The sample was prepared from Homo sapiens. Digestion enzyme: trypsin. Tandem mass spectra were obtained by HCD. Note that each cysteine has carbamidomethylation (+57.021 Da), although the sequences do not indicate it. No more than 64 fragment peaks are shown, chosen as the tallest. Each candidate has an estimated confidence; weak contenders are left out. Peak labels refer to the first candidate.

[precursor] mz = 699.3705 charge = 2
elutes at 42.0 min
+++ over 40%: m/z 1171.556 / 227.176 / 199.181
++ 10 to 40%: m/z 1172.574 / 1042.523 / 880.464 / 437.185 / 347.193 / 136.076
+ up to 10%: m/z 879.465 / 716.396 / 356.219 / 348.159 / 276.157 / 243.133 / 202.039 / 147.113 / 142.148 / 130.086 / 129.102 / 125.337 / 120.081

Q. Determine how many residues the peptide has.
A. 11 residues.

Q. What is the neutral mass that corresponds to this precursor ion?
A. First m/z − 1.00728, then × 2: 1396.726 Da.

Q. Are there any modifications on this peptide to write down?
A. Yes. To be listed: deamidation on Q10.

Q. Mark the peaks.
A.
129.102  y1-H2O
130.086  y1-NH3
136.076  immonium Y
147.113  y1
199.181  a2
227.176  b2
243.133  internal IE
276.157  y2
347.193  y3
356.219  b3
716.396  y6
879.465  y7
1042.523  y8
1171.556  y9

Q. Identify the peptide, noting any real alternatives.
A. LIEYYQQLAQ[Deamidated]K
Confidence: high

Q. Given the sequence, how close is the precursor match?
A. The expected m/z is 699.3692, making the error +1.9 ppm.

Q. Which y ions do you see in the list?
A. y1, y2, y3, y6, y7, y8 and y9.